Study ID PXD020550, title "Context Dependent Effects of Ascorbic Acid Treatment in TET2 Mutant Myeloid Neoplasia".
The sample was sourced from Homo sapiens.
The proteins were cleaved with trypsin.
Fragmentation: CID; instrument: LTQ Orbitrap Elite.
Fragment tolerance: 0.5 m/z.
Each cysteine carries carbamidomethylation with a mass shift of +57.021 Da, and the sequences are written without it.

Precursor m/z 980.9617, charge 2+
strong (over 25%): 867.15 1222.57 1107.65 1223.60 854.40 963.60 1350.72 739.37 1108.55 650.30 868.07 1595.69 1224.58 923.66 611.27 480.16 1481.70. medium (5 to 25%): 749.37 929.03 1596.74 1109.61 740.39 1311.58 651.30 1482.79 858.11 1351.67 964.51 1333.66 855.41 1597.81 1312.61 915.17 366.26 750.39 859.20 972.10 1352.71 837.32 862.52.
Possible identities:
#1 DLHNMQN[Deamidated]GSTLVCTLTR	secure
PTMs: deamidation on N7 | Calculated monoisotopic mass: 1959.9142 Da | Matched intensity: 87% | Protein match: Methylcytosine dioxygenase TET2 (TET2, Q6N021) | Residues: 1384-1400 | Species: Homo sapiens
Fragment matches:
  366.26 b_3
  480.16 b_4
  611.27 b_5
  650.30 y_5
  651.30 y_5 iso1
  739.37 b_6
  740.39 b_6 iso1
  749.37 y_6
  750.39 y_6 iso1
  837.32 b_7-NH3
  854.40 b_7
  855.41 b_7 iso1
  858.11 y_15-H2O++
  862.52 y_7
  867.15 y_15++
  923.66 y_16++
  963.60 y_8
  964.51 y_8 iso1
  972.10 p-H2O++
  1107.65 y_10
  1108.55 y_10 iso1
  1222.57 y_11
  1223.60 y_11 iso1
  1311.58 b_12
  1312.61 b_12 iso1
  1333.66 y_12-NH3
  1350.72 y_12
  1351.67 y_12 iso1
  1481.70 y_13
  1482.79 y_13 iso1
  1595.69 y_14
  1596.74 y_14 iso1